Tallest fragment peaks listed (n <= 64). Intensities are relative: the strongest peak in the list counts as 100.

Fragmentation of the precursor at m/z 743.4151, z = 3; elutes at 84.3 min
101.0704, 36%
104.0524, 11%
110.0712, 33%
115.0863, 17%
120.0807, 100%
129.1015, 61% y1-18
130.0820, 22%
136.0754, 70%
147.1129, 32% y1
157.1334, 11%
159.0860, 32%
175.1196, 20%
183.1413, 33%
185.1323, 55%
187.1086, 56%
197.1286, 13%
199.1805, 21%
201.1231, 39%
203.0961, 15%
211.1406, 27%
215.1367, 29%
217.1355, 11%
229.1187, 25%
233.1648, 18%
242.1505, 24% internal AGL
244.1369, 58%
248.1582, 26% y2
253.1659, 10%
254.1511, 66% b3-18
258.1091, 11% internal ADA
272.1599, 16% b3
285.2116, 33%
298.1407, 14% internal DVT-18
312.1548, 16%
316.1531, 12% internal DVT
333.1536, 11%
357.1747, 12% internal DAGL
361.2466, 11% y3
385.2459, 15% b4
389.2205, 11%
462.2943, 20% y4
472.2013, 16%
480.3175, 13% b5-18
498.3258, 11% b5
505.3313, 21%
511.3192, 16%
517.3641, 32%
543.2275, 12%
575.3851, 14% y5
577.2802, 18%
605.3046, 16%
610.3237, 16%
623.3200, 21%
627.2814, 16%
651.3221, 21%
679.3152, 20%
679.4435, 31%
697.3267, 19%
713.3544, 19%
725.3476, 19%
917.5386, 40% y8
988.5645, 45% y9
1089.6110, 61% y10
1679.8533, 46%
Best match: ASLILADAGLDVTADNLLTLTK
Assignment confidence: very high, 99%
Mods: none; Specificity: one end was not made by the enzyme; Residues whose order the peaks leave open: A1-L3, A6-V12, D15-L17

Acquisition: Proteolysis was carried out with trypsin.